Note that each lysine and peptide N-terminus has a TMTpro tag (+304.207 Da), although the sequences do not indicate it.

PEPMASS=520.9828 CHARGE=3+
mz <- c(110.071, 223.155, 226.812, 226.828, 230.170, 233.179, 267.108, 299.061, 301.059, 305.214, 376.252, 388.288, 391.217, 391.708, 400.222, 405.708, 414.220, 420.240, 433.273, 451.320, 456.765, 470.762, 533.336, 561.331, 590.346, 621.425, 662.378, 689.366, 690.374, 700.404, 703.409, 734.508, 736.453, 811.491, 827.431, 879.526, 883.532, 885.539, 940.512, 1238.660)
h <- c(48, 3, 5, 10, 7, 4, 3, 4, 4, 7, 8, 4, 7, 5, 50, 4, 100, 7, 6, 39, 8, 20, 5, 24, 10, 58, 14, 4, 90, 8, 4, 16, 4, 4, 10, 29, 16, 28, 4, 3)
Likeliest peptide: AGQEHLVAK [99%]
Molecular formula: C57[13C]14H119N15[15N]4O19
Theoretical neutral mass: 1559.9281 Da
Bonds covered: 7 of 8
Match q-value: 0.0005
Stretches of unproven order: V7-A8
Peak identities: 414.220: b5^2 | 690.374: b4 | 621.425: y3 | 110.071: immonium H | 451.320: y1 | 561.331: b3 | 470.762: b6^2 | 734.508: y4 | 662.378: a4 | 827.431: b5 | 376.252: b1 | 305.214: cleaved tag | 433.273: b2 | 533.336: a3 | 405.708: b5-NH3^2 | 940.512: b6 | 267.108: internal-EH

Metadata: The digestion used trypsin. The instrument in this experiment was Orbitrap Fusion Lumos.